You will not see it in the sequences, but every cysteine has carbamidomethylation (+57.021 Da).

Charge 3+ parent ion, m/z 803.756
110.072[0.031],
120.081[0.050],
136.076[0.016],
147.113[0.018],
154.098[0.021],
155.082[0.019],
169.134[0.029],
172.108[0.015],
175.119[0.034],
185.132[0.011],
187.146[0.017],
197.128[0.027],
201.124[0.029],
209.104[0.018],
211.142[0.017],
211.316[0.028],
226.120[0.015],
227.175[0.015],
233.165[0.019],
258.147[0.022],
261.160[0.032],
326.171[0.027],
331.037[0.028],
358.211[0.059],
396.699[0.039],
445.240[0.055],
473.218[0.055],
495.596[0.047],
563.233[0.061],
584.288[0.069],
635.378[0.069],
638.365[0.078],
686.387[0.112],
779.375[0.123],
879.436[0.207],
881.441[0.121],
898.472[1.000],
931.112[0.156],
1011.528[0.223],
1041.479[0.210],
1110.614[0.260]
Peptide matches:
1. QAPVEEFLTHFVLPDLQSPNK: strong, 90%
Formula: C111H169N27O33 | Monoisotopic mass: 2408.2376 Da | From protein: Importin-beta N-terminal domain-containing protein (BN1205_063990, V4ZJA7) | Protein positions: 501-521 | Taxon: Toxoplasma gondii | Precursor neutral mass: 2408.246 Da
Interpreted peaks:
110.072[0.031] (imm H),
120.081[0.050] (imm F),
136.076[0.016] (none),
147.113[0.018] (y1),
154.098[0.021] (none),
155.082[0.019] (none),
169.134[0.029] (int(PV-CO)),
172.108[0.015] (a2),
175.119[0.034] (none),
185.132[0.011] (none),
187.146[0.017] (none),
197.128[0.027] (int(PV)),
201.124[0.029] (none),
209.104[0.018] (none),
211.142[0.017] (none),
211.316[0.028] (none),
226.120[0.015] (none),
227.175[0.015] (none),
233.165[0.019] (none),
258.147[0.022] (none),
261.160[0.032] (y2),
326.171[0.027] (int(PVE)),
331.037[0.028] (none),
358.211[0.059] (y3),
396.699[0.039] (none),
445.240[0.055] (y4),
473.218[0.055] (none),
495.596[0.047] (none),
563.233[0.061] (none),
584.288[0.069] (none),
635.378[0.069] (none),
638.365[0.078] (none),
686.387[0.112] (y6),
779.375[0.123] (none),
879.436[0.207] (none),
881.441[0.121] (y8-NH3),
898.472[1.000] (y8),
931.112[0.156] (none),
1011.528[0.223] (y9),
1041.479[0.210] (none),
1110.614[0.260] (y10)

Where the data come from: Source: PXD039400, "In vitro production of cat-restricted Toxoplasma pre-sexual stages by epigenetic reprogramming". The study's record names Homo sapiens and Toxoplasma gondii RH. Experimental condition: strain: RH AP2XII-1 mAID / AP2XI-2 mAID; material: infected human foreskin fibroblast cells; genotype: AP2XII-1 and AP2XI-2 conditional double knockdown (auxin-inducible degron); treatment: indole-3-acetic acid (AP2 depletion); time: 48 h; medium: DMEM with 10% fetal bovine serum. The protein sample was treated with trypsin for digestion. These spectra were measured on Q Exactive HF.